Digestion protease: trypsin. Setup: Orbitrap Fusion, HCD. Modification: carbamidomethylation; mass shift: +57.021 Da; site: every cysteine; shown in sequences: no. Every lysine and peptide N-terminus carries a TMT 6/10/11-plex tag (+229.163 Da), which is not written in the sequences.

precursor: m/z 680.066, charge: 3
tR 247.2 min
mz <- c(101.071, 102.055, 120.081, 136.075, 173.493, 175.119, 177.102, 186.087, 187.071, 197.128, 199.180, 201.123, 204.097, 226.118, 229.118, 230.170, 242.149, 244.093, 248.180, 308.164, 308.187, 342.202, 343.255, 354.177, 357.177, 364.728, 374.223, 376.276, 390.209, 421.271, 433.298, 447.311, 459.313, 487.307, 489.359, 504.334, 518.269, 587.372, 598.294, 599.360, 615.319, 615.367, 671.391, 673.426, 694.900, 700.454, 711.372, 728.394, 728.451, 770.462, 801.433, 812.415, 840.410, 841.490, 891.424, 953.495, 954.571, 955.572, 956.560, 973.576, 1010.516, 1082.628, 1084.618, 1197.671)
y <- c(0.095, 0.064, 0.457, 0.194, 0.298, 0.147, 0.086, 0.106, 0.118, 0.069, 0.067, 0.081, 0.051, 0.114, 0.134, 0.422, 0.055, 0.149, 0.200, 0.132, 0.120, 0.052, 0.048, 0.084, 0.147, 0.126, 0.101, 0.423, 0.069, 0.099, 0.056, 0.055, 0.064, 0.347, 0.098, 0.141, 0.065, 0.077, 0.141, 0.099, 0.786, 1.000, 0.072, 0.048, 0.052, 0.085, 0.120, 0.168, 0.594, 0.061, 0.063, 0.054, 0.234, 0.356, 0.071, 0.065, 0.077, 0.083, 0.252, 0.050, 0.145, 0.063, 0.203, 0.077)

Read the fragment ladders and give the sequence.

The precursor, m/z 680.066 with charge state 3+, has neutral mass 2037.176 Da.

y ions in order from the C-terminus, measured from water plus a proton (19.018):
y1 175.119: +156.101 = R
y3 390.209: +215.090 = tentatively N + T, or Q + S, order unknown
y4 518.269: +128.060 = Q
y5 615.319: +97.050 = P
y7 841.490: +226.171 = maybe L/I + L/I
y8 954.571: +113.081 = L/I
y9 1082.628: +128.057 = Q
Step from the final y ion to the whole peptide (MH+): 955.56 = a gap (residues unknown)

b ladder from the N-terminus, baseline proton = 1.007:
b2 374.223: +373.216 = tentatively G + S, after taking off the terminal +229.16, order unknown
b3 487.307: +113.084 = L/I
b4 615.367: +128.060 = Q
b5 728.451: +113.084 = L/I
b7 956.560: +228.109 = tentatively D + L/I, or E + V, or M + P, order unknown
b8 1084.618: +128.058 = Q

Partial sequence: [gap 373.216]LQL[gap 228.109]QL[gap 226.171]PQ[gap 215.090]R. Mass does not tell L from I, so L stands for either.

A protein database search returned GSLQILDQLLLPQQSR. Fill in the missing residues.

Gap 373.216 -> [TMT6plex]-GS (373.216)
Gap 228.109 -> LD (228.111)
Gap 226.171 -> LL (226.168)
Gap 215.090 -> QS (215.091)
Its calculated mass is 2037.179 Da, and the precursor gives 2037.176.

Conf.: 99%
Peak annotations: 175.119 -> y1+, 390.209 -> y3+, 518.269 -> y4+, 615.319 -> y5+, 308.164 -> y5++, 841.490 -> y7+, 954.571 -> y8+, 1082.628 -> y9+, 374.223 -> b2+, 487.307 -> b3+, 615.367 -> b4+, 728.451 -> b5+, 956.560 -> b7+, 1084.618 -> b8+, 598.294 -> y5-NH3+, 711.372 -> y6-NH3+, 459.313 -> a3+, 587.372 -> a4+, 700.454 -> a5+, 201.123 -> SL internal, 226.118 -> PQ internal, 229.118 -> LD internal, 242.149 -> LQ internal, 244.093 -> DQ internal, 342.202 -> ILD internal, 354.177 -> PQQ internal, 357.177 -> LDQ internal, 101.071 -> imm(Q), 230.170 -> whole tag, 955.572 -> y8+ 13C